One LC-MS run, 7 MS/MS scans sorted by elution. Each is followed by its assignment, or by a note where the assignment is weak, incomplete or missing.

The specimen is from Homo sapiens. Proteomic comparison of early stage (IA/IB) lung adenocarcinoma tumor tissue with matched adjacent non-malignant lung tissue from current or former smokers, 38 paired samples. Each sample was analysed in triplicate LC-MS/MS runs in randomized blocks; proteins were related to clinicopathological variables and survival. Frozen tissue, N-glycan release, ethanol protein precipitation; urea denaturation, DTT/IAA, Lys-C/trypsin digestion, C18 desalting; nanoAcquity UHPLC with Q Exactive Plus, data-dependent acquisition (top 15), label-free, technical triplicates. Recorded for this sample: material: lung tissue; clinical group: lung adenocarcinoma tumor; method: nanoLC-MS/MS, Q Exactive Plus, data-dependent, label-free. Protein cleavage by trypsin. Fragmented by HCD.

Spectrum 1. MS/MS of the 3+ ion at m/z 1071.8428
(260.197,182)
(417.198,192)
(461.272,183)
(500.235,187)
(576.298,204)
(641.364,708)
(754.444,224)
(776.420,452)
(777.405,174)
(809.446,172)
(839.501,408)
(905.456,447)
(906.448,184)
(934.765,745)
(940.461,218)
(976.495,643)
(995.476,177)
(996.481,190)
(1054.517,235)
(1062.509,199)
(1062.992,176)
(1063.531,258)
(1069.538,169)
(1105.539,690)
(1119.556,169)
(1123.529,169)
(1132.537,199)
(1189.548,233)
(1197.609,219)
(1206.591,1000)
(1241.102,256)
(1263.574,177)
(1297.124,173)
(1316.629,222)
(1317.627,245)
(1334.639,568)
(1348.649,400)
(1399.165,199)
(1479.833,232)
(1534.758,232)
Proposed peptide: LSDTTSQSN[+0.9840]STAKELDSLQTEAESLDNTVK (medium, 80%); or LSDTTSQ[+0.9840]SNSTAKELDSLQTEAESLDNTVK (very low, 5%)
Localization is not certain.
Fragment matches under the best match: 1206.59 (y11), 1105.54 (y10), 976.50 (y9), 1334.64 (y12), 776.42 (y7), 905.46 (y8), 1348.65 (y25 2+), 1241.10 (y23 2+), 1317.63 (y12-NH3), 1189.55 (y11-NH3), 1534.76 (y14), 1316.63 (y12-H2O), 576.30 (y5), 1399.17 (y26 2+), 417.20 (b4), 500.24 (b5-H2O), 461.27 (y4), 995.48 (b19-H2O 2+)

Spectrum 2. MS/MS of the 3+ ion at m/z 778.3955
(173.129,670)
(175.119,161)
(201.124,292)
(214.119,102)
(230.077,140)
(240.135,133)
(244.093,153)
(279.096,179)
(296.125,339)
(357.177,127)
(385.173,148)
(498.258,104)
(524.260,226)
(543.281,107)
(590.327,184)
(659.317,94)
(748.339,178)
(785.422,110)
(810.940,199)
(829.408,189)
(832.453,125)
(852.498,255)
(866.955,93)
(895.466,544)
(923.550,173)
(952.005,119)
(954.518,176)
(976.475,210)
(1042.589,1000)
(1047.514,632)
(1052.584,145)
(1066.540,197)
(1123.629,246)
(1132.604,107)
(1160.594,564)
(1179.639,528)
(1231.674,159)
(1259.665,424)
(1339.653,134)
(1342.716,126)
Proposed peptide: SLDNLGYNLYHPLGSELASIR isolated at M+1 (medium, 65%); or SLDN[+0.9840]LGYNLYHPLGSELASIR (very low, 20%)
Either deamidation, or the instrument picked a heavier isotope.
Fragment matches under the best match: 1042.59 (y10), 173.13 (a2), 895.47 (y16 2+), 1179.64 (y11), 201.12 (b2), 1066.54 (y19 2+), 590.33 (y11 2+), 175.12 (y1), 230.08 (int. DN), 1342.72 (y12), 832.45 (y8), 952.01 (y17 2+), 785.42 (y14 2+), 543.28 (b5), 866.96 (y15 2+)

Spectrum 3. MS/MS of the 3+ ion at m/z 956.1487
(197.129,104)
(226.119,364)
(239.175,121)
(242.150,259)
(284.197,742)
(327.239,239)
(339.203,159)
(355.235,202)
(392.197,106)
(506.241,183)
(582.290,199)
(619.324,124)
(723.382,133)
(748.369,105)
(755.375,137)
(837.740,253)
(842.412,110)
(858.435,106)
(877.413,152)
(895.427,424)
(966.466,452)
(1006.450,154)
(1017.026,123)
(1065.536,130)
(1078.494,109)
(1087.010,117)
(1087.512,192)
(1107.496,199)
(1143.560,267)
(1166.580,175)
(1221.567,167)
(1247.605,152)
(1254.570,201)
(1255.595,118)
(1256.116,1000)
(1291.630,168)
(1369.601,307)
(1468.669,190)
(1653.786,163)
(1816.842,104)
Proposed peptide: LGLAPQIQDLYGKVDFTEEEINNMK isolated at M+1 (fairly high, 90%)
Fragment matches: 1256.12 (y21 2+), 284.20 (b3), 226.12 (int. PQ), 1369.60 (y11), 1143.56 (y19 2+), 242.15 (int. QI), 327.24 (a4), 355.24 (b4), 1254.57 (y10), 1107.50 (y9), 582.29 (int. PQIQD), 1087.51 (y18 2+ isotope), 1468.67 (y12), 506.24 (y4), 1291.63 (y22 2+), 1653.79 (y14), 339.20 (int. PQI), 1006.45 (y8), 1247.61 (y21-NH3 2+), 877.41 (y7), 619.32 (y5), 1087.01 (y18 2+), 1078.49 (y18-NH3 2+), 392.20 (y3), 748.37 (y6), 1816.84 (y15)

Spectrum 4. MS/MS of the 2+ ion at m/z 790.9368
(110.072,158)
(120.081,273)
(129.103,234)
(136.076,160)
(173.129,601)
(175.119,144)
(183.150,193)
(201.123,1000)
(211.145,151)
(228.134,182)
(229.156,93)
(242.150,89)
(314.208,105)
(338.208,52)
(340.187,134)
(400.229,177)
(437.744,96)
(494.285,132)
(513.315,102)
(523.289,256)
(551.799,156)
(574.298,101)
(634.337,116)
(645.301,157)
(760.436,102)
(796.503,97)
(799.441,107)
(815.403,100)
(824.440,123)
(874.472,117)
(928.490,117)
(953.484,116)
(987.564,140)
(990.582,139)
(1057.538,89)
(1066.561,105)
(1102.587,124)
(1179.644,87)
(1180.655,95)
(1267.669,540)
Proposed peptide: TVISN[+0.9840]LRPFTLYR (medium, 80%)
Fragment matches: 201.12 (b2), 173.13 (a2), 1267.67 (y10), 120.08 (imm(F)), 136.08 (imm(Y)), 175.12 (y1), 634.34 (y10 2+), 314.21 (b3), 1180.66 (y9)

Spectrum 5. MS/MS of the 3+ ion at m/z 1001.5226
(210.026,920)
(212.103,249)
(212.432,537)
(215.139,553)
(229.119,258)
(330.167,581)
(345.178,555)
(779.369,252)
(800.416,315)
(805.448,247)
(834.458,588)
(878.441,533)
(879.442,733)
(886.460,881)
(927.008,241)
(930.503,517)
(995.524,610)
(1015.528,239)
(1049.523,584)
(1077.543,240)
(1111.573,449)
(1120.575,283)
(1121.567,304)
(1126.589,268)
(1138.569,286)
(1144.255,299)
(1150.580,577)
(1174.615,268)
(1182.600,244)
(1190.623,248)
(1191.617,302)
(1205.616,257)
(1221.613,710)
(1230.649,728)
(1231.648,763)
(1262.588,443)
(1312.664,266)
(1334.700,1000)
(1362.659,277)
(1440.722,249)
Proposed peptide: LTDLVKEYDLIVHQLATYPDVNNSIK isolated at M+1 (fairly high, 90%)
Fragment matches: 1334.70 (y12), 886.46 (y8), 1230.65 (y21 2+), 1221.61 (y11), 995.52 (parent-NH3 3+), 834.46 (b14 2+), 1049.52 (y9), 330.17 (b3), 1150.58 (y10), 215.14 (b2), 800.42 (y14 2+), 1191.62 (b10 isotope), 229.12 (int. DL), 1205.62 (b21-NH3 2+), 1190.62 (b10), 1077.54 (b9)

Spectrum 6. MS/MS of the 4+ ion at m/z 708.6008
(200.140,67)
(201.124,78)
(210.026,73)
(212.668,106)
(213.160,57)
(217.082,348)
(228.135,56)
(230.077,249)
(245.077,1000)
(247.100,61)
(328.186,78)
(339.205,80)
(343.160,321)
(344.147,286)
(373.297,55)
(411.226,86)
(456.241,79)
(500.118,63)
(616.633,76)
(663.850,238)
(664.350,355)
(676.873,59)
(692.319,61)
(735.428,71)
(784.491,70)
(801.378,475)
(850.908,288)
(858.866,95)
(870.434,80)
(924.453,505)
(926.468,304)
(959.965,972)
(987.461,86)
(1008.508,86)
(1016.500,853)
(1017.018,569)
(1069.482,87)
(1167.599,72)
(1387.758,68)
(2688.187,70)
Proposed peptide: DEVLDNLLAFVC[+57.0215]DIRPEIHENYR isolated at M+1 (fairly high, 85%)
Fragment matches: 245.08 (b2), 959.97 (y15 2+), 1016.50 (y16 2+), 924.45 (y14 2+), 801.38 (y12 2+), 664.35 (y10 2+ isotope), 217.08 (a2), 343.16 (int. LDN), 850.91 (y13 2+), 344.15 (b3), 230.08 (int. DN), 663.85 (y10 2+), 328.19 (int. VLD), 616.63 (y14 3+), 200.14 (int. NL-CO), 213.16 (int. VL), 228.14 (int. NL)

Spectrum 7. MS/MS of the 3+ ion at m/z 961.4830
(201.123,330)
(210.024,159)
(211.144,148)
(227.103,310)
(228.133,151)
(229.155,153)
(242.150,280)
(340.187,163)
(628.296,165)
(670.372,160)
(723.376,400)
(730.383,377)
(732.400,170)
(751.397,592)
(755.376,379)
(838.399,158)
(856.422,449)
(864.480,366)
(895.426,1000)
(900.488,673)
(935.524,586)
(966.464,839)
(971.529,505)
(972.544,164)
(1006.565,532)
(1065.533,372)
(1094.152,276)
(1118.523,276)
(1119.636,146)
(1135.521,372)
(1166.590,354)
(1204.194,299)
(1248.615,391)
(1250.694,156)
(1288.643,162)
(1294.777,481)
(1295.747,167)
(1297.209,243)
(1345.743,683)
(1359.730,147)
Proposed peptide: SPLMSEFQSQISSNPELAAIFESIQK isolated at M+1 (fairly high, 90%)
Fragment matches: 1345.74 (y12), 751.40 (y6), 935.52 (y8), 1006.57 (y9), 1248.62 (b11), 730.38 (y13 2+), 1135.52 (b10), 864.48 (y7), 340.19 (int. PEL), 1119.64 (y10)